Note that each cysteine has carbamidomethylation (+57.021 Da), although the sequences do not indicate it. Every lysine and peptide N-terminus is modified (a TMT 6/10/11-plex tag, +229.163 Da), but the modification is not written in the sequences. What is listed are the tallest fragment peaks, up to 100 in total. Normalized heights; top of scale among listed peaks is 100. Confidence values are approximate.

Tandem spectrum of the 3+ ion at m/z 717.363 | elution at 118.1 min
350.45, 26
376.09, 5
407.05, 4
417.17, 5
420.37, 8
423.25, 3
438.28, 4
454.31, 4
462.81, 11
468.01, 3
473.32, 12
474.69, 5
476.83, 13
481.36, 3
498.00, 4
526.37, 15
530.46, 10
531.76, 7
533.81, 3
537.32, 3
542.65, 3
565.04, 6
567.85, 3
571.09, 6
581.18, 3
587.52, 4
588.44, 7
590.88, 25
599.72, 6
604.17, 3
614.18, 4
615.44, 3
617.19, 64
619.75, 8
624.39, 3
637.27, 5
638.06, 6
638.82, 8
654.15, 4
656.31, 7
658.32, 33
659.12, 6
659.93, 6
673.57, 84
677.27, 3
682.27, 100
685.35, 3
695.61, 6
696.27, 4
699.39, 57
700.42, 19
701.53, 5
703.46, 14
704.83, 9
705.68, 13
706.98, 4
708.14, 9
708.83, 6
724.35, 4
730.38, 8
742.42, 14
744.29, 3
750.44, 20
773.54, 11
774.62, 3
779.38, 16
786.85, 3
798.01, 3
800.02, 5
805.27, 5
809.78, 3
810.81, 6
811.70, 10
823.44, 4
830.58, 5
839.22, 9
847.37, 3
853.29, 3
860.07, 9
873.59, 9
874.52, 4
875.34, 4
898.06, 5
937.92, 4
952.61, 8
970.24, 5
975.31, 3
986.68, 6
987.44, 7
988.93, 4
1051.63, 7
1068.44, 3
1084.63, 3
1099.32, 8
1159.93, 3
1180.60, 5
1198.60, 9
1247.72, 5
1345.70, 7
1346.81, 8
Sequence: IVVSNPIVEM(ox)DGDEMTR
Match confidence: high
Modified residues: oxidation on M10
Molecular formula: C87[13C]4H153N22[15N]O32S2
Calculated mass: 2149.0598 Da
Share of listed intensity explained: 17%
Bonds covered: 8 of 16
From protein: Isocitrate dehydrogenase [NADP] (PAPYR_1538, A0ABQ8USP9)
Residues: 6-22
Organism: Paratrimastix pyriformis
Precursor neutral mass: 2149.067 Da
Residues the ladder does not order: I1-N5, P6-I7, D13-E14, M15-R17
Explained peaks:
407.05  y3
708.14  y6
823.44  y7
970.24  y8
1099.32  y9
1198.60  y10
599.72  y10 2+
704.83  y12 2+
742.42  b5
952.61  b7
1051.63  b8
526.37  b8 2+
1180.60  b9
750.44  b12 2+
476.83  y8-H2O 2+ or b7 2+
590.88  b9 2+ or y10-H2O 2+

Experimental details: Sample organism: Paratrimastix pyriformis. Sample details: material: cells; tmt channels: differential centrifugation subcellular fractions (LOPIT). Proteins were proteolysed with trypsin. MS2 spectra: CID, acquired on Orbitrap Fusion. MS2 resolution: low (0.5 m/z tolerance).